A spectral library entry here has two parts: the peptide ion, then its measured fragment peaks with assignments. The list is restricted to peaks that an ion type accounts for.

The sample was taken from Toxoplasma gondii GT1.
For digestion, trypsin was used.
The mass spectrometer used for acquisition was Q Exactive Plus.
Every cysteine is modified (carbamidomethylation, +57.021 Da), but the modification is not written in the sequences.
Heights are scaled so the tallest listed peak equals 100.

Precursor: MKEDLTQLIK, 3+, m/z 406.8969
```text
86.0969; 100% [Imm-L/I]
101.0711; 9% [Imm-Q]
102.0550; 4% [Imm-E]
104.0532; 26% [Imm-M]
129.1022; 44% [y1-H2O]
130.0862; 24% [y1-NH3]
147.1125; 42% [y1]
244.0931; 2% [b4-NH3²⁺]
252.6097; 4% [b4²⁺]
260.1410; 2% [b2]
260.1962; 16% [y2]
343.1959; 5% [int(LTQ)]
355.2325; 2% [int(QLI)]
373.1711; 5% [int(KED)]
373.2810; 12% [y3]
483.3263; 6% [y4-H2O]
484.3128; 13% [y4-NH3]
486.2553; 2% [int(KEDL)]
501.3381; 11% [y4]
504.2094; 9% [b4]
535.3112; 2% [y9-H2O²⁺]
602.3882; 10% [y5]
617.2921; 6% [b5]
```
Confidence: firm

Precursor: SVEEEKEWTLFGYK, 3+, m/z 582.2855
```text
129.1021; 26% [y1-H2O]
130.0854; 8% [y1-NH3]
136.0756; 14% [Imm-Y]
147.1124; 11% [y1]
159.0907; 6% [Imm-W]
159.1125; 100% [a2]
187.1073; 18% [b2]
201.1227; 17% [int(VE-CO)]
229.1178; 3% [int(VE)]
231.0963; 3% [int(EE-CO)]
240.1341; 10% [int(EK-H2O)]
241.0813; 3% [int(EE-H2O)]
258.1451; 3% [int(EK)]
259.0921; 4% [int(EE)]
310.1751; 7% [y2]
367.1964; 12% [y3]
514.2618; 12% [y4]
586.3126; 4% [y9²⁺]
627.3534; 8% [y5]
641.8267; 2% [y10-H2O²⁺]
706.3489; 2% [y11-H2O²⁺]
706.8513; 2% [y11-NH3²⁺]
728.4042; 7% [y6]
770.8712; 9% [y12-H2O²⁺]
779.8762; 6% [y12²⁺]
831.3658; 2% [b7]
914.4799; 15% [y7]
1043.5240; 10% [y8]
1171.6272; 5% [y9]
```
Confidence: firm

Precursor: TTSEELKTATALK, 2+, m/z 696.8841
```text
129.1022; 91% [y1-H2O]
130.0863; 77% [y1-NH3]
147.1129; 100% [y1]
175.1075; 57% [a2]
185.0923; 15% [b2-H2O]
203.1020; 60% [b2]
217.0819; 19% [int(SE)]
242.1867; 12% [y2-H2O]
260.1975; 15% [y2]
272.1237; 18% [b3-H2O]
331.2325; 15% [y3]
346.1232; 33% [int(SEE)]
419.1758; 12% [b4]
432.2840; 13% [y4]
503.3212; 16% [y5]
548.2160; 20% [b5]
586.3538; 39% [y6-H2O]
595.8326; 81% [y11²⁺]
604.3612; 58% [y6]
646.3573; 17% [y12²⁺]
687.8748; 16% [precursor-H2O²⁺]
732.4574; 54% [y7]
845.5414; 51% [y8]
974.5778; 42% [y9]
1103.6304; 13% [y10]
1190.6753; 65% [y11]
```
Confidence: firm

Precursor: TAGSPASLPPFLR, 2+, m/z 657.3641
```text
120.0806; 12% [Imm-F]
141.1017; 9% [int(PA-CO)]
145.0600; 8% [int(GS)]
145.0966; 25% [a2]
169.0964; 15% [int(PA)]
173.0917; 41% [b2]
175.1186; 10% [y1]
185.0901; 2% [int(SP)]
230.1123; 15% [b3]
238.1176; 4% [int(SPA-H2O)]
256.1277; 12% [int(SPA)]
289.1499; 3% [a4]
299.1339; 11% [b4-H2O]
317.1440; 12% [b4]
369.2112; 4% [int(PASL)]
467.2223; 3% [b6-H2O]
490.2854; 4% [y9-H2O²⁺]
499.2961; 12% [y9²⁺]
532.3197; 4% [y4]
562.3088; 3% [y11-H2O²⁺]
612.3522; 7% [y5-NH3]
629.3751; 100% [y5]
742.4561; 17% [y6]
829.4896; 31% [y7]
900.5251; 20% [y8]
997.5775; 75% [y9]
1141.6417; 15% [y11]
```
Confidence: firm

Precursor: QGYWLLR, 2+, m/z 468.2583
```text
84.0449; 17% [Imm-Q-NH3]
86.0968; 100% [Imm-L/I]
101.0709; 15% [a1]
112.0872; 5% [Imm-R-NH3]
136.0753; 66% [Imm-Y]
158.0924; 10% [a2]
159.0913; 50% [Imm-W]
168.0765; 29% [b2-H2O]
169.0605; 12% [b2-NH3]
175.1186; 45% [y1]
186.0870; 17% [b2]
271.1749; 2% [y2-NH3]
285.6710; 4% [y4-NH3²⁺]
288.2018; 39% [y2]
322.1519; 3% [int(YW-CO)]
350.1475; 2% [int(YW)]
401.2853; 48% [y3]
459.2513; 66% [precursor-H2O²⁺]
518.1995; 9% [b4-NH3]
587.3634; 36% [y4]
630.2988; 7% [b5-H2O]
750.4286; 14% [y5]
807.4395; 10% [y6]
```
Confidence: firm